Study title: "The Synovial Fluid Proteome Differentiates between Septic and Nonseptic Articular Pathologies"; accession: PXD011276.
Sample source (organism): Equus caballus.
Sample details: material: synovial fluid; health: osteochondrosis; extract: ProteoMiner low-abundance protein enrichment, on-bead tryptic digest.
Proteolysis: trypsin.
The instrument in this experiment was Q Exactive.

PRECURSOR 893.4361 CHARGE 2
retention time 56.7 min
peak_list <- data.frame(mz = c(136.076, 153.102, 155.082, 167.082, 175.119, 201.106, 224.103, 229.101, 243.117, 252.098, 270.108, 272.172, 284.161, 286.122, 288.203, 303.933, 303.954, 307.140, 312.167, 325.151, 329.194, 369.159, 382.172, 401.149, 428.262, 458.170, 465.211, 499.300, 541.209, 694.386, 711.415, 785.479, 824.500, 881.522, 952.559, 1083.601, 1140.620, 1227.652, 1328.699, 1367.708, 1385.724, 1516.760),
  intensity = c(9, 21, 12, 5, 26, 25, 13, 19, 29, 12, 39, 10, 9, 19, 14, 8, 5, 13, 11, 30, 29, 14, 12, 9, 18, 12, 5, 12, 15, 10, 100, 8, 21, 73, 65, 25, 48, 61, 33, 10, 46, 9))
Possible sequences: {"N(deam)GPMGTSGMAGLP(ox)GLVGPR": 0.99}
Chemical formula: C74H124N22O25S2 | Mass error: +1.5 ppm | Matched intensity: 80%
Peaks accounted for: 175.119 y1, 272.172 y2, 329.194 y3, 428.262 y4, 711.415 y7, 824.500 y8, 881.522 y9, 952.559 y10, 1083.601 y11, 1140.620 y12, 1227.652 y13, 1328.699 y14, 1385.724 y15, 1516.760 y16, 270.108 b3, 401.149 b4, 458.170 b5, 312.167 y3-17, 694.386 y7-17, 1367.708 y15-18, 252.098 b3-18, 541.209 b6-18, 155.082 int. GP, 201.106 int. PM-28, 229.101 int. PM, 284.161 int. GLP(ox), 286.122 int. GPM